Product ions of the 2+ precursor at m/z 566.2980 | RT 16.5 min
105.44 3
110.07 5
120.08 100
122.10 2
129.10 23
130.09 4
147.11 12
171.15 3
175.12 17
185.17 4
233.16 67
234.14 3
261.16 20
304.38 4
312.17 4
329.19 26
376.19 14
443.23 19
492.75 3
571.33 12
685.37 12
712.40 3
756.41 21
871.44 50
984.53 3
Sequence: FLDANKNPGR, very strong
Modified residues: none; Chemical formula: C49H78N16O15; Calculated mass: 1130.5833 Da; Share of listed intensity explained: 84%; Bonds covered: 8 of 9; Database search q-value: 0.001; Order taken from the database: P8-G9
Peak annotations: {"120.08": "imm(F)", "175.12": "y1", "233.16": "a2", "261.16": "b2", "312.17": "y3-NH3", "329.19": "y3", "376.19": "b3", "443.23": "y4", "571.33": "y5", "685.37": "y6", "756.41": "y7", "871.44": "y8", "984.53": "y9"}

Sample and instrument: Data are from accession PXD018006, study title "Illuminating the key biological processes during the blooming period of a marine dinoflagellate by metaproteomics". organism=Prorocentrum donghaiense. Experimental condition: material: cells (field phytoplankton); setting: coastal sea, dinoflagellate bloom area; extract: tryptic peptides, high-pH reversed-phase fraction. The digesting enzyme was trypsin. MS2 spectra: HCD, acquired on Q Exactive HF.